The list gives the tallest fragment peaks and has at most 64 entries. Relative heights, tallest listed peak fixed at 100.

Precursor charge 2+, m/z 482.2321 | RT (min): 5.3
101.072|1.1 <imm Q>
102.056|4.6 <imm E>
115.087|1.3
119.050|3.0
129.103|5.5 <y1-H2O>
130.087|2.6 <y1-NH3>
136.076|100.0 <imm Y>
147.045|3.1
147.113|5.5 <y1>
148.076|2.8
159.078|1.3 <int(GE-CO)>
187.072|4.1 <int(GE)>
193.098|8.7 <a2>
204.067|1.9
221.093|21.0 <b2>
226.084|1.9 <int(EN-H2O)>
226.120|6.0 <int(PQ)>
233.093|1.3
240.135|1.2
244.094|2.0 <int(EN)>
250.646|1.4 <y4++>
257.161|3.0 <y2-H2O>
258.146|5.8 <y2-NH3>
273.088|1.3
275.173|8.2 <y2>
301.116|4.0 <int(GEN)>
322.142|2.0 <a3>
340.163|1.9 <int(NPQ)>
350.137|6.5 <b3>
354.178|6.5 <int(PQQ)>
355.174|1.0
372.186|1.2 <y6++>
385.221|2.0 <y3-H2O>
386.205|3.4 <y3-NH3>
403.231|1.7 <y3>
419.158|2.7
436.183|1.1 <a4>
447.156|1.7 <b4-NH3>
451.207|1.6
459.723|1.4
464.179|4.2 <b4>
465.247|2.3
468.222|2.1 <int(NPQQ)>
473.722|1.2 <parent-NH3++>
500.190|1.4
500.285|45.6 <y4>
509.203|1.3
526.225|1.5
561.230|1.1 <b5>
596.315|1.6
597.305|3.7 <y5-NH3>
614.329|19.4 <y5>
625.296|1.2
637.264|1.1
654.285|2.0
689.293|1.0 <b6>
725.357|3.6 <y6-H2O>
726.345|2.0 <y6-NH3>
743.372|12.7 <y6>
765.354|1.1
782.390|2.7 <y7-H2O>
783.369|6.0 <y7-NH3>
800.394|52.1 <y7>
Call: YGENPQQK
Confidence: 99%
Other contenders: none
PTMs: none | Explained intensity: 91% | Bonds covered: 7 of 7 | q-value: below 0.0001 | From protein: Bifunctional purine biosynthesis protein PurH (purH, A0A8S0VWK8) | Organism: Acididesulfobacillus acetoxydans | Neutral mass: 962.450 Da | Order not fixed by the main ion series: none

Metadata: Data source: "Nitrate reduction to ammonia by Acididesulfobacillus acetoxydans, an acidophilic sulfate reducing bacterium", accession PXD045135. This sample is of Acididesulfobacillus acetoxydans origin. Recorded for this sample: strain: DSM 29876; material: cells; medium: anoxic basal medium with glycerol and yeast extract; time: mid-exponential phase; treatment: nitrate as electron acceptor (20 mM nitrate). Digestion: trypsin. Data were collected with HCD fragmentation on Orbitrap Exploris 480.